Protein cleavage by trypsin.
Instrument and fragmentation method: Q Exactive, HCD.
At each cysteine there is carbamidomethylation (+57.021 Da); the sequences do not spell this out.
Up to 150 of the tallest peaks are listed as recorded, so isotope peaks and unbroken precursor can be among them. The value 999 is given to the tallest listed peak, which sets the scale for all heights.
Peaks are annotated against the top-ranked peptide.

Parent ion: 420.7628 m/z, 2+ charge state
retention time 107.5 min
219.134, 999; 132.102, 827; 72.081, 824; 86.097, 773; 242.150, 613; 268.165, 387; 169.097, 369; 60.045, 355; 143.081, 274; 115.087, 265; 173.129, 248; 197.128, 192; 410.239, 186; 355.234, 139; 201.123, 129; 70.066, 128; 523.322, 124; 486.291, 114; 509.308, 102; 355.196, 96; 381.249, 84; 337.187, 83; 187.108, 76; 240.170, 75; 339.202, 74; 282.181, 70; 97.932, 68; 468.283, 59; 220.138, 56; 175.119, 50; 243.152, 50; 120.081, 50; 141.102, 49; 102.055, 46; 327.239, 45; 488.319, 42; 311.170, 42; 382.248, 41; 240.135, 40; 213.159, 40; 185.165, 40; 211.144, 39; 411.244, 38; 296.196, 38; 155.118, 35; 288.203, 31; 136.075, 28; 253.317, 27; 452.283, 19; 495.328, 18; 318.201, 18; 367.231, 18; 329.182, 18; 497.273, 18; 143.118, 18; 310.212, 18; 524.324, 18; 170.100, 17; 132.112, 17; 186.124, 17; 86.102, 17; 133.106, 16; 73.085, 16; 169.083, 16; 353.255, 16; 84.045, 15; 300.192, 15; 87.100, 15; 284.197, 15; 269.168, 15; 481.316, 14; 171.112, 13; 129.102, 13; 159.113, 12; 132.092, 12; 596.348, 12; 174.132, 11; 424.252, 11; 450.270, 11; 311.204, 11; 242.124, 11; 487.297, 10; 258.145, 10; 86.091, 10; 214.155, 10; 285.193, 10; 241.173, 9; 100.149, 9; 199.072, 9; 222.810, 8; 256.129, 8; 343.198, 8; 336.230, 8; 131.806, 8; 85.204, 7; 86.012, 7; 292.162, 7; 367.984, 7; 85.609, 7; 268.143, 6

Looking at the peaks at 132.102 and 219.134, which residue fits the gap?
Delta = 87.032; match: serine (S) (residue mass 87.032).

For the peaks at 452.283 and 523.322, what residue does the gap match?
The match is alanine (A): gap 71.039, residue mass 71.037.

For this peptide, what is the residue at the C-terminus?
Leucine or isoleucine, symbol L/I.

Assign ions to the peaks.
- y1 +L, 132.102
- y2 +S, 219.134
- y3 +V, 318.201
- y5 +PA, 486.291
- b2 +AA, 143.081
- b3 +V, 242.150
- b4 +L, 355.234
- b5 +P, 452.283
- b6 +A, 523.322
- y2-H2O, 201.123
- y3-H2O, 300.192
- y5-H2O, 468.283
- a2, 115.087
- a3, 214.155
- a4, 327.239
- a6, 495.328
- internal-PA-CO, 141.102
- internal-AV-CO, 143.118
- internal-VS-CO, 159.113
- internal-PA, 169.097
- internal-AV, 171.112
- internal-VL-CO, 185.165
- internal-VS, 187.108
- internal-LP, 211.144
- internal-VL, 213.159
- internal-AVS-H2O, 240.135
- internal-AVS, 258.145
- internal-PAV, 268.165
- internal-LPA, 282.181
- internal-AVL, 284.197
- internal-VLP, 310.212
- internal-PAVS, 355.196
- internal-AVLP, 381.249
- S immonium, 60.045
- P immonium, 70.066
- V immonium, 72.081
- L/I immonium, 86.097
- V immonium isotope, 73.085
- L/I immonium isotope, 87.100
- y1 isotope, 133.106
- internal-PA isotope, 170.100
- y2 isotope, 220.138
- b3 isotope, 243.152
- internal-PAV isotope, 269.168
- y5 isotope, 487.297
- b6 isotope, 524.324

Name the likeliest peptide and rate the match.
AAVLPAVSL
Estimated probability: 99%

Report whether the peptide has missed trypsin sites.
None.

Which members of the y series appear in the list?
y1, y2, y3 and y5.

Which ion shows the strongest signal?
m/z: 219.134 | Ion: y2 | Description: the last 2 residues (SL), charge 1+

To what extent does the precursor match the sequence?
Since the calculated m/z is 420.7631, the error works out to -0.7 ppm.